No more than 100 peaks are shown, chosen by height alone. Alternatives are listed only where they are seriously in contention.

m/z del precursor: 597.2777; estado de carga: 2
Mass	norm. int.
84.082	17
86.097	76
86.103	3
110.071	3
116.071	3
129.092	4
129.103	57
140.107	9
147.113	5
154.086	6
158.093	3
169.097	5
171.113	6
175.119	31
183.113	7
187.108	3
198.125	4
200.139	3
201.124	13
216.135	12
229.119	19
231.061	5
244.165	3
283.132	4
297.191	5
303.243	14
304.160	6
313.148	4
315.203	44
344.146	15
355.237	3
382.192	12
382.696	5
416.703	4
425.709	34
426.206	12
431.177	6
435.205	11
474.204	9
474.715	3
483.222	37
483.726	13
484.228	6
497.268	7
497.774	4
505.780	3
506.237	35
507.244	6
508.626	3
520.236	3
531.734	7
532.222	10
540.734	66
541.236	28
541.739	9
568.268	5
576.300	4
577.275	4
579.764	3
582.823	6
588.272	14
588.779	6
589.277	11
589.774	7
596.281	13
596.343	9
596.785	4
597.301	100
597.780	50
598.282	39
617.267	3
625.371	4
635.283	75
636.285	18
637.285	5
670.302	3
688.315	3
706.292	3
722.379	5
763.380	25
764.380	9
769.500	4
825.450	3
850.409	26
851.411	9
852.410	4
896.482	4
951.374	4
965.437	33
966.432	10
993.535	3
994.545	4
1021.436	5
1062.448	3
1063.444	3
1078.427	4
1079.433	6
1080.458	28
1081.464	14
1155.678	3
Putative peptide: IDDSKEAMER, 0.99
Mods: none
Theoretical neutral mass: 1192.5394 Da
Bond coverage: 9 of 9
Protein match: Transformer-2 protein homolog alpha (TRA2A, Q13595)
Protein's organism: Homo sapiens
Order not shown by the fragments: none
Assignments:
175.119  y(1)
304.160  y(2)
435.205  y(3)
506.237  y(4)
635.283  y(5)
763.380  y(6)
382.192  y(6)^2
850.409  y(7)
425.709  y(7)^2
965.437  y(8)
483.222  y(8)^2
1080.458  y(9)
540.734  y(9)^2
229.119  b(2)
344.146  b(3)
431.177  b(4)
688.315  b(6)
158.093  y(1)-NH3
617.267  y(5)-H2O
416.703  y(7)-H2O^2
1062.448  y(9)-H2O
1063.444  y(9)-NH3
531.734  y(9)-H2O^2
532.222  y(9)-NH3^2
670.302  b(6)-H2O
201.124  a(2)
588.272  prec-H2O^2
198.125  int(SK-H2O)
216.135  int(SK)
231.061  int(DD)
84.082  immonium K-NH3
86.097  immonium L/I
382.696  y(6)^2 iso1
483.726  y(8)^2 iso1
484.228  y(8)^2 iso2
507.244  y(4) iso1
541.236  y(9)^2 iso1
541.739  y(9)^2 iso2
588.779  prec-H2O^2 iso1
636.285  y(5) iso1
637.285  y(5) iso2
764.380  y(6) iso1
851.411  y(7) iso1
852.410  y(7) iso2
966.432  y(8) iso1
1081.464  y(9) iso1

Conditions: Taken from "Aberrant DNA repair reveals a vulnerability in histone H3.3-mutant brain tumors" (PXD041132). The material is from Homo sapiens. Sample conditions: strain: U2OS; material: cells (histone gel bands from total extract). Proteolytic enzyme: trypsin. These are HCD spectra acquired on Q Exactive HF.